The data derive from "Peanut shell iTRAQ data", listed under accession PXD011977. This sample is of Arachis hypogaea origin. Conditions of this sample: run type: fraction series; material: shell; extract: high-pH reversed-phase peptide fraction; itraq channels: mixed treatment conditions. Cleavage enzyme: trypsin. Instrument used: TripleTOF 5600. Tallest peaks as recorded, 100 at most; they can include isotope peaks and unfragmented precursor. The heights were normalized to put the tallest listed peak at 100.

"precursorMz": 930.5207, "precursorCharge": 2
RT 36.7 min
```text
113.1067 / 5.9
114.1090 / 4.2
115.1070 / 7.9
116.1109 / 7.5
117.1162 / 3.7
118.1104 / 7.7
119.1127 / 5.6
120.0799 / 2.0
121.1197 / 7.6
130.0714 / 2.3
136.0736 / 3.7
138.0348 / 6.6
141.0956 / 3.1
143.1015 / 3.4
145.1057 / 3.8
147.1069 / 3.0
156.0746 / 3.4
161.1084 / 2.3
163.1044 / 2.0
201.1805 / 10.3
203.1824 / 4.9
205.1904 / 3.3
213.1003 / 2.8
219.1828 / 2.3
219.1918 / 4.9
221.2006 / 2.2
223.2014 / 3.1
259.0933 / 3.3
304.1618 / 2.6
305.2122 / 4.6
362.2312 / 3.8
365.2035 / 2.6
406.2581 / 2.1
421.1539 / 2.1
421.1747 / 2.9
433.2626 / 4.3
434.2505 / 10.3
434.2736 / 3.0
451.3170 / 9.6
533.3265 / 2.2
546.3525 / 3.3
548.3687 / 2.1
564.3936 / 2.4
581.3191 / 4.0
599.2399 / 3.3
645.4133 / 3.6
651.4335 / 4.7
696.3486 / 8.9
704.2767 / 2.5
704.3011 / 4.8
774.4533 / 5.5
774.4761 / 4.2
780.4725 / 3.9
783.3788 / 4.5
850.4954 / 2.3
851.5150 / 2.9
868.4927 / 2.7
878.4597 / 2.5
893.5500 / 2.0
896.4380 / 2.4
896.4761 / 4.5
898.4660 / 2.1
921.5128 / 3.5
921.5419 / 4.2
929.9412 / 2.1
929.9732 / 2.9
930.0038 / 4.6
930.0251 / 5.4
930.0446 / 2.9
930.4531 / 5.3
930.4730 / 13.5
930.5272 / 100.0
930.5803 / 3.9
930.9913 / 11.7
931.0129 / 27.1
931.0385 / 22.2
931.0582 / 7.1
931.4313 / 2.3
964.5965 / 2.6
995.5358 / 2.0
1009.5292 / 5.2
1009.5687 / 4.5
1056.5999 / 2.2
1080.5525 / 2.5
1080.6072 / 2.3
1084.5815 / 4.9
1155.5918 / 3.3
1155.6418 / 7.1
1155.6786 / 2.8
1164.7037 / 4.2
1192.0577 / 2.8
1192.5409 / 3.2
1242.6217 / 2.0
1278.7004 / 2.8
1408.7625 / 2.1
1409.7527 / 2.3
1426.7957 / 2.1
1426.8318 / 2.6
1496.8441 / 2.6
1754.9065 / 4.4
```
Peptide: [+304.2054]-EFDSLLAESLK[+304.2054]
Confidence: highly likely
Error: -12.5 ppm
Cleavages seen: 10 of 10
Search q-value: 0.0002
Observed mass: 1859.027 Da
Ions assigned: 113.11: reporter; 114.11: reporter; 115.11: reporter; 116.11: reporter; 117.12: reporter; 118.11: reporter; 119.11: reporter; 121.12: reporter; 305.21: cleaved tag; 406.26: a1+; 434.25: b1+; 451.32: y1+; 564.39: y2+; 581.32: b2+; 651.43: y3+; 696.35: b3+; 780.47: y4+; 783.38: b4+; 851.52: y5+; 878.46: b5-H2O+; 896.48: b5+; 921.51: precursor-H2O++; 930.53: precursor++; 964.60: y6+; 1009.57: b6+; 1080.61: b7+; 1164.70: y8+; 1409.75: b10+; 1426.80: y10+